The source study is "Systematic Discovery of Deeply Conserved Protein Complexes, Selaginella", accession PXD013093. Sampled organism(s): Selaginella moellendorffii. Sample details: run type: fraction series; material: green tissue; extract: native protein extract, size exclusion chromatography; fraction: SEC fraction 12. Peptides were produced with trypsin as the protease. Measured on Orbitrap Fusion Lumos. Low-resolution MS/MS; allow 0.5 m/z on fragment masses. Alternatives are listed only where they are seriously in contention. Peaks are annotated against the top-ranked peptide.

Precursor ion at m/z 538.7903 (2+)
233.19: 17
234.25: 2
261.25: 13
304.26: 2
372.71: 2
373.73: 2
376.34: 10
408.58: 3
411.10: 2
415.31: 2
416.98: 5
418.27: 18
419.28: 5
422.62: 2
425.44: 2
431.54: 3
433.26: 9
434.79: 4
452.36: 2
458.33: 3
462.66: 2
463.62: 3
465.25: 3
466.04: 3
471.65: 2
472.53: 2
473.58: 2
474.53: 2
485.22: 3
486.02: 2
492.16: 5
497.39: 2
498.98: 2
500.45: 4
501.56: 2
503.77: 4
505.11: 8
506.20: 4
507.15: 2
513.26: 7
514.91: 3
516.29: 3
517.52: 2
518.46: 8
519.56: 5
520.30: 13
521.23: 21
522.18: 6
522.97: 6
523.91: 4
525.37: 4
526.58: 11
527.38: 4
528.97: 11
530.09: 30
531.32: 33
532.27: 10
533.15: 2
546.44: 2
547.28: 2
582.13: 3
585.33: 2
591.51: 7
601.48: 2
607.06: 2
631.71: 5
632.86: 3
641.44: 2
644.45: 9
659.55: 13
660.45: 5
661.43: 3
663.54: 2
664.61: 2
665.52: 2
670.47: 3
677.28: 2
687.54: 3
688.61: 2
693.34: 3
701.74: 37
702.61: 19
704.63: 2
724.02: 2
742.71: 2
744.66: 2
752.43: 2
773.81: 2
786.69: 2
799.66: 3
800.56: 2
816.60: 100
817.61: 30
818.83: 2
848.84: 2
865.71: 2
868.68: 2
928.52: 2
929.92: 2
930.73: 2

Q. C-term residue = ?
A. Arginine, symbol R.

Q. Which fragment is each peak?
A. 304.26 [y2 +ER]; 418.27 [y3 +N]; 531.32 [y4 +I]; 644.45 [y5 +L]; 701.74 [y6 +G]; 816.60 [y7 +D]; 261.25 [b2 +FL]; 376.34 [b3 +D]; 433.26 [b4 +G]; 546.44 [b5 +L]; 659.55 [b6 +I]; 641.44 [b6-H2O]; 233.19 [a2]; 530.09 [parent-H2O++]; 419.28 [y3 M+1]; 532.27 [y4 M+1]; 660.45 [b6 M+1]; 702.61 [y6 M+1]; 817.61 [y7 M+1]

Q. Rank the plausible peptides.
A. FLDGLINER
P(correct): 99%

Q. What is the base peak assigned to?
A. m/z 816.60 is due to y7, that is, the last 7 residues (DGLINER), charge 1+.

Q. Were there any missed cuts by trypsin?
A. No missed sites.

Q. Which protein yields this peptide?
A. Uncharacterized protein CYP780A5 (CYP780A5, D8R2Z8), residues 242 to 250 (other genes whose proteins hold it: 11).

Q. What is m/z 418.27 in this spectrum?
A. That peak, m/z 418.27, is y3: the last 3 residues (NER), charge 1+.